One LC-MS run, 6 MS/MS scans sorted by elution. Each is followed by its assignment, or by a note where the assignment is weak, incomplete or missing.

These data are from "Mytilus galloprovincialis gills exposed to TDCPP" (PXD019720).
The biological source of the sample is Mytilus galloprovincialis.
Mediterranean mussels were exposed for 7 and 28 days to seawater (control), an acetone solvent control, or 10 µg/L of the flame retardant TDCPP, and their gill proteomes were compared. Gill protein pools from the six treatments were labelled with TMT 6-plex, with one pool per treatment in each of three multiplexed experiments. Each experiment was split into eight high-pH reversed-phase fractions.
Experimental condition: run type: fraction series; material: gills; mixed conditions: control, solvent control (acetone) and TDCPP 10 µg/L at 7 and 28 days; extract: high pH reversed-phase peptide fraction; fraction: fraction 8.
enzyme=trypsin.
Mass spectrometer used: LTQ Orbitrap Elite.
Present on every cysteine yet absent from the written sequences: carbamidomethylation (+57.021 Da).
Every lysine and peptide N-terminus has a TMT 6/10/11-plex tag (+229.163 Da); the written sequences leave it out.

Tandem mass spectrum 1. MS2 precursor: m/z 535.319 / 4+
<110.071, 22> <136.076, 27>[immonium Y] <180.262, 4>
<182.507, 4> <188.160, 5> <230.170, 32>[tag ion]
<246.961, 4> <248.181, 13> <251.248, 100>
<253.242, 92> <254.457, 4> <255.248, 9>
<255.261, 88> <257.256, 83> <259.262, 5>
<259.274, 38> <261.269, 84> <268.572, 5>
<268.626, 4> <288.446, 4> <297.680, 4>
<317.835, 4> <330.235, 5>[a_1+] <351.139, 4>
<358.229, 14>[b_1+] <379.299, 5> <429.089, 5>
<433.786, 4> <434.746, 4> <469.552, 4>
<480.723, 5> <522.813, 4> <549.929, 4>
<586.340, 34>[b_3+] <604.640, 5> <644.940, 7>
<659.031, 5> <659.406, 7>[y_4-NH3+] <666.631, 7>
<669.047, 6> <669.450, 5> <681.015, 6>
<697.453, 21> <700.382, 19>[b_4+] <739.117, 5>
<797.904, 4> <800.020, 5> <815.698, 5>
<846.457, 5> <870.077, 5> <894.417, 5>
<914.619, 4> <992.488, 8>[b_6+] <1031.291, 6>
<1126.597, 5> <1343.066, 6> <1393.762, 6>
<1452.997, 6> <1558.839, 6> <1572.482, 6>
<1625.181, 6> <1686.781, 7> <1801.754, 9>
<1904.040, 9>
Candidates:
  QLDNYEIKSGKR [0.55]

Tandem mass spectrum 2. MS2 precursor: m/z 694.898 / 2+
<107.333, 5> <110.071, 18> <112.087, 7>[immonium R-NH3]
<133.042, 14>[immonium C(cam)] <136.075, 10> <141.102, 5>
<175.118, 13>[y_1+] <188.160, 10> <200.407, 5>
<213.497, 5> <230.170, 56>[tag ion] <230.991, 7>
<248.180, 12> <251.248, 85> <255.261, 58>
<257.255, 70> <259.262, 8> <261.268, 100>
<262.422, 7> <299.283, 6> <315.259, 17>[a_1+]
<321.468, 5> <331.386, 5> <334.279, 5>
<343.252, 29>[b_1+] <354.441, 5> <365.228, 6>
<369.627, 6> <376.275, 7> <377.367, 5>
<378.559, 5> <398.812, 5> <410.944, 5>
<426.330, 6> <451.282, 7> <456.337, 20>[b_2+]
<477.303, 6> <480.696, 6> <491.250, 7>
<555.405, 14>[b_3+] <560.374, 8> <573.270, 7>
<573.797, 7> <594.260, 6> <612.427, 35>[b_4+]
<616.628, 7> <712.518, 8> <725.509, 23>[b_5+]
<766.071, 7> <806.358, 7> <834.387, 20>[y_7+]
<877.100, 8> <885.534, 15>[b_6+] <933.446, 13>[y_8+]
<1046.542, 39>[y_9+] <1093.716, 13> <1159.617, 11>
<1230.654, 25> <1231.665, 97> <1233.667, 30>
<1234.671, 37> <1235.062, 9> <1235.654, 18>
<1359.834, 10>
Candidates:
  LLVGLCQSNR [0.95]
Stretches of unproven order: Q7-N9

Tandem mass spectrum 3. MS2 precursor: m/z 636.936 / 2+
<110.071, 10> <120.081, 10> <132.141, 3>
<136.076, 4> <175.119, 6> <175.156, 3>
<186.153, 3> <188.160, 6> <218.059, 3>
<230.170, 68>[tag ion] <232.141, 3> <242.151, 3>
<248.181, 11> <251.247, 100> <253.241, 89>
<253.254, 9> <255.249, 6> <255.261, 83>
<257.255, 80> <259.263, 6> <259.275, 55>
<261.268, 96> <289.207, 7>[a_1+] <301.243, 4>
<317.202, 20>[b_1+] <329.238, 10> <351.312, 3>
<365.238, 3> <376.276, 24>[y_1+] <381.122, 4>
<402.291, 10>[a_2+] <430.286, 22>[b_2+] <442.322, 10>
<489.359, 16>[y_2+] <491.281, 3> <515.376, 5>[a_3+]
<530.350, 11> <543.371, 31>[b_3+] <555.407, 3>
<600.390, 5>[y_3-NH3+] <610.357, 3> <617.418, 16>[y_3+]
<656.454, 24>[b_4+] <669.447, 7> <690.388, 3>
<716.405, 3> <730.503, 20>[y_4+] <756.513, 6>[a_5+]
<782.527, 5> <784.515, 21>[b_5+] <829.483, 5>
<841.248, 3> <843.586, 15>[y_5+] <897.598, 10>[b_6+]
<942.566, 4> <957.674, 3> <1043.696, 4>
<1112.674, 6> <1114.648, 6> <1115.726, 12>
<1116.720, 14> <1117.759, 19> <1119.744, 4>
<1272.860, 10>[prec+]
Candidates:
  SILLQLK [0.85]
Stretches of unproven order: none

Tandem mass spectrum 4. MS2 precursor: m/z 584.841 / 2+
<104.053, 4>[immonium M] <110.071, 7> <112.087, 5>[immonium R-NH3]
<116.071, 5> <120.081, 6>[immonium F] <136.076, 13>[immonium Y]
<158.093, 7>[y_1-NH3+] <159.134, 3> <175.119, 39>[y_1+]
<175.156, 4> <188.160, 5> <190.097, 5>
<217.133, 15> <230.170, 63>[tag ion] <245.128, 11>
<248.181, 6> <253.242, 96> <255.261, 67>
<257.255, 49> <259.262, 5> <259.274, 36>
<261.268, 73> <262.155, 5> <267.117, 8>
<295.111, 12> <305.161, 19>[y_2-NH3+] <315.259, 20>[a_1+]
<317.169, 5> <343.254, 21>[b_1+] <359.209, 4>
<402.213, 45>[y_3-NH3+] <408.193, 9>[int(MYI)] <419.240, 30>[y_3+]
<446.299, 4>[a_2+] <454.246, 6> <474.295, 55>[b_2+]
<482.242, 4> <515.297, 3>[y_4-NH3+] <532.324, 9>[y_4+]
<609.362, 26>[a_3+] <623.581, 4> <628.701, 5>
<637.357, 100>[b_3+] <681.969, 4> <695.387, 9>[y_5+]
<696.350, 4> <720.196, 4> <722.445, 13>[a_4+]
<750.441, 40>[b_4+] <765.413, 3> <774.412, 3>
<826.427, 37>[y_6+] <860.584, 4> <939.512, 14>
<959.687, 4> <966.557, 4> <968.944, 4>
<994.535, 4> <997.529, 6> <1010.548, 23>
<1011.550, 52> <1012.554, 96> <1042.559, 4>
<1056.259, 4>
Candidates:
  IMYIPFR [0.70]

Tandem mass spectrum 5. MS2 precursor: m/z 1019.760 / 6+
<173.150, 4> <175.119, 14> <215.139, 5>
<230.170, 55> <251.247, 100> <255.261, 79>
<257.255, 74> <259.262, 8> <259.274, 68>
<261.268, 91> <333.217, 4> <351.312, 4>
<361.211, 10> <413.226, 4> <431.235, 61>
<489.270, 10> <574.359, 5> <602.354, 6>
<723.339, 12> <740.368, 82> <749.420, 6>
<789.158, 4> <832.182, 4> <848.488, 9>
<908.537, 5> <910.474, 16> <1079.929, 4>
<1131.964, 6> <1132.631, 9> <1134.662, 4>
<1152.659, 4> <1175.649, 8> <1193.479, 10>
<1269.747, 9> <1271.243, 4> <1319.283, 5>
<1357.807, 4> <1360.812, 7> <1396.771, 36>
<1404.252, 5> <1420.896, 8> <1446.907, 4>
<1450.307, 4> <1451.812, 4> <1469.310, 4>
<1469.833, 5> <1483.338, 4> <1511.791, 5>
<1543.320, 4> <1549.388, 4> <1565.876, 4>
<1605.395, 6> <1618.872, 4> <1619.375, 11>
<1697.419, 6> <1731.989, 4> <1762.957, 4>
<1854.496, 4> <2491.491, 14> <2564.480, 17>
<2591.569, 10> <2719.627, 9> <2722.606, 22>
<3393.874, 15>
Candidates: no reliable match

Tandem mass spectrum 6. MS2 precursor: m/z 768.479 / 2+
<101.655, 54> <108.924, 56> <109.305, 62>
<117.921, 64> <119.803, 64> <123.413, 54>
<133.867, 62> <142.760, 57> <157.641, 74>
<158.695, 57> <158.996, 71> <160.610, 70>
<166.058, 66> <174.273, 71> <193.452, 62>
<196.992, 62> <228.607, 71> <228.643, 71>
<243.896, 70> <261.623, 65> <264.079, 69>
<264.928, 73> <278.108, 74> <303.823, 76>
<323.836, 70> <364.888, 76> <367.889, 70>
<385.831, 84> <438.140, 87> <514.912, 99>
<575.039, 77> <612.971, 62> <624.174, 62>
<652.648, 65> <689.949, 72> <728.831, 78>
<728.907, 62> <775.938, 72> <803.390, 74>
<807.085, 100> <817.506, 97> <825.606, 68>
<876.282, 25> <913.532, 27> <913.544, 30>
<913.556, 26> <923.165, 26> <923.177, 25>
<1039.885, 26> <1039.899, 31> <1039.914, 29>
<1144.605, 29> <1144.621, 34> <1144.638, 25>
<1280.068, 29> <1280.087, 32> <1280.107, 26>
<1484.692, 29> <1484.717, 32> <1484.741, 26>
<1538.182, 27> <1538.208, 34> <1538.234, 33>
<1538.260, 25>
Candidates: no confident match